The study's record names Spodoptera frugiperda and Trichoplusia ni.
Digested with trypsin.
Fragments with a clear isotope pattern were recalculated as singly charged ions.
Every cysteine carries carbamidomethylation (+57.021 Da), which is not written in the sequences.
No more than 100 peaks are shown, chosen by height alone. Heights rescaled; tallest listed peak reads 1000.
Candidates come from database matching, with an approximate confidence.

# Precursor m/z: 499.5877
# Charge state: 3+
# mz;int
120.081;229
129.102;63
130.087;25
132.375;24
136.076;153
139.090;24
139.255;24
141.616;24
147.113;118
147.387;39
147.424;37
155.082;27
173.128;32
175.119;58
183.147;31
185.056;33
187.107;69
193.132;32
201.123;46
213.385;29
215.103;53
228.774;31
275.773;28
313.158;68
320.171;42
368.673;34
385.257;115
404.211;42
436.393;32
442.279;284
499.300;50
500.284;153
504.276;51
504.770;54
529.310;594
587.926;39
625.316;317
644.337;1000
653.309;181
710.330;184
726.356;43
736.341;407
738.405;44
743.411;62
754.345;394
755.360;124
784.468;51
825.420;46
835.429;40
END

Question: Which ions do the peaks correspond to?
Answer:
ion	m/z
y1	175.12
y3	385.26
y3^2	193.13
y4	442.28
y5	529.31
y6	644.34
y7	743.41
b2	320.17
b5	653.31
b6	754.35
b6-18	736.34
b6-18^2	368.67
a6	726.36
GP internal	155.08
TV-28 internal	173.13
VD-28 internal	187.11
TV internal	201.12
VD internal	215.10
imm(F)	120.08
imm(Y)	136.08

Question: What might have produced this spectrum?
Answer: YREGFTVDSGPLR
Certainty: secure
Next best: -

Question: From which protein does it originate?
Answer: SFRICE_006137 (SFRICE_006137, A0A2H1VIJ3, Spodoptera frugiperda), residues 304 to 316 (other genes whose proteins hold it: 2).

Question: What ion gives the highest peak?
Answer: The peak at m/z 644.337 is assigned to y6, which represents the last 6 residues (DSGPLR), charge 1+.